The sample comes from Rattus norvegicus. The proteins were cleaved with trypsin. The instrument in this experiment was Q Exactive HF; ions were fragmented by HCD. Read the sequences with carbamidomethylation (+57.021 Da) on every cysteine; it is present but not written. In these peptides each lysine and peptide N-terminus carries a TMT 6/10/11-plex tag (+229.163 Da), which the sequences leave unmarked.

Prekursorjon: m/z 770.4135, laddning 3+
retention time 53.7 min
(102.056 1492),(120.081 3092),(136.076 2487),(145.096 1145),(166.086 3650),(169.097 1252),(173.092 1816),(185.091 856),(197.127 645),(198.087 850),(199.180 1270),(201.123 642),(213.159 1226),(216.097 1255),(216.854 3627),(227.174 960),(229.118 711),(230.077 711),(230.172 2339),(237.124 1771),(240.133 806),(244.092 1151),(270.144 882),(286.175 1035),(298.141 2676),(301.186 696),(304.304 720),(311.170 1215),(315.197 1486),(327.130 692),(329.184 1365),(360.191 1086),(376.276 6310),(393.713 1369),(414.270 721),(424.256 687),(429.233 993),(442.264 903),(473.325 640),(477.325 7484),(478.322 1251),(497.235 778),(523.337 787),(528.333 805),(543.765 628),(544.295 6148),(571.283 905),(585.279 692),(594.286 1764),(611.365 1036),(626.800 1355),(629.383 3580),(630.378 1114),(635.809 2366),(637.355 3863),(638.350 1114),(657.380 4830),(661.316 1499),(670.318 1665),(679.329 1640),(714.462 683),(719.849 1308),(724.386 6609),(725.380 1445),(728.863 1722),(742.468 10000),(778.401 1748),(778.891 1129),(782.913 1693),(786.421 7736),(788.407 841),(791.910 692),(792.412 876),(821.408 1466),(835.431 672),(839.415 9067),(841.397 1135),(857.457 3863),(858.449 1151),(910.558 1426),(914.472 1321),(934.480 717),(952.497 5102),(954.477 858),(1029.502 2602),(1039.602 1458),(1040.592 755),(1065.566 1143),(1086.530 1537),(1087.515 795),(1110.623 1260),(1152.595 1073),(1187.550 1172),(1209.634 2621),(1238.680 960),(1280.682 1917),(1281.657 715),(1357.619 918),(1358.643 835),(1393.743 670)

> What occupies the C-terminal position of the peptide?
That is phenylalanine (F).

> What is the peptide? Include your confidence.
LQGTLPAEAQENTLYLTAF - confident

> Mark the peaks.
b5+ (742.468), y1+ (166.086), b4+ (629.383), immonium F (120.081), immonium Y (136.076), tag ion (230.172), y2+ (237.124), immonium E (102.056), b8+ (1039.602), b7+ (910.558), b4-H2O+ (611.365), b3+ (528.333)

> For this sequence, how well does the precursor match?
The theoretical m/z is 770.4124, which gives an error of +1.4 ppm.

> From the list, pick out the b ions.
b3, b4, b5, b7 and b8.

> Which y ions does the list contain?
y1 and y2.

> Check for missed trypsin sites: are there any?
Zero.